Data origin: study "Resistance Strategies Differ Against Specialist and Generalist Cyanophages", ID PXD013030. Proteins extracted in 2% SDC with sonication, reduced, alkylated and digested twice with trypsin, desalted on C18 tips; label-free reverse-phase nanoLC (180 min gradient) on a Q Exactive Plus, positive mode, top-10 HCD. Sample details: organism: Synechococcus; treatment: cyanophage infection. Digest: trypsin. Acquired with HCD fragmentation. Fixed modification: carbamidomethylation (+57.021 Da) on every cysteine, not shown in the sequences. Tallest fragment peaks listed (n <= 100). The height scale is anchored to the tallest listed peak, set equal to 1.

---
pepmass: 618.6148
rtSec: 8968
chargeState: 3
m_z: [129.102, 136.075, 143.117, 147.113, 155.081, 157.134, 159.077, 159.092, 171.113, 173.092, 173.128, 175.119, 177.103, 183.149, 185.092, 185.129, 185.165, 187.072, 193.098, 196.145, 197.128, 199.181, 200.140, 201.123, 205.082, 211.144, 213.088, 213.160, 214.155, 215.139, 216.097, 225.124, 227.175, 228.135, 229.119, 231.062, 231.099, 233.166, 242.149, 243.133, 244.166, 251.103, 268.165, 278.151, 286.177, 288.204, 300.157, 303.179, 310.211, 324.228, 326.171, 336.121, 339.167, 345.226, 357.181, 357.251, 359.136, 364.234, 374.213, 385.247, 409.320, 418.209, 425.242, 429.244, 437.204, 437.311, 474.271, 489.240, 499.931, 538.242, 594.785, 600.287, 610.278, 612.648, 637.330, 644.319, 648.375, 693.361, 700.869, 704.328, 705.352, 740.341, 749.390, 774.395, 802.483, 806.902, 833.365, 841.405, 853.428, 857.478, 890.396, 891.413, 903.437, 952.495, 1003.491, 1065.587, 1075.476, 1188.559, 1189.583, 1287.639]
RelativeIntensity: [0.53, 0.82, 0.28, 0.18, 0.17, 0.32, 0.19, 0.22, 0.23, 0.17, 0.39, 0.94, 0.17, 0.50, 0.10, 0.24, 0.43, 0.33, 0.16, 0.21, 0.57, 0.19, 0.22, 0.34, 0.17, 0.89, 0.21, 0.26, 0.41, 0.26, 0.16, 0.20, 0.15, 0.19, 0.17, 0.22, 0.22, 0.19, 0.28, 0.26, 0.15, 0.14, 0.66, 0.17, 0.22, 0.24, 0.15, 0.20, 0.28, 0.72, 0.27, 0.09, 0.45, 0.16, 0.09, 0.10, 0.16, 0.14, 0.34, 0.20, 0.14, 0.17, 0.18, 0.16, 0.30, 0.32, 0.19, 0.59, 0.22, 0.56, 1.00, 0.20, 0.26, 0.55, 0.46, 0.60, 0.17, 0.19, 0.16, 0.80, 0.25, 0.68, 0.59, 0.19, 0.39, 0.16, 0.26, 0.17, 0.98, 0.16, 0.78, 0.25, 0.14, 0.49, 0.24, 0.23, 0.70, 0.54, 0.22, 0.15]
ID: YDGWVTELGESQDAQR, confident, 99%
PTMs: none
Elemental formula: C79H116N22O30
Monoisotopic mass: 1852.8228 Da
Bonds covered: 9 of 15
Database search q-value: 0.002
Observed mass: 1852.823 Da
Stretches of unproven order: Y1-G3, W4-E7, S11-Q12
Peak labels: {"175.119": "y1", "136.075": "Y immonium", "704.328": "y6", "890.396": "y8", "489.240": "y4", "374.213": "y3", "833.365": "y7", "1003.491": "y9", "159.092": "W immonium", "303.179": "y2", "251.103": "a2", "336.121": "b3", "357.181": "y3-NH3"}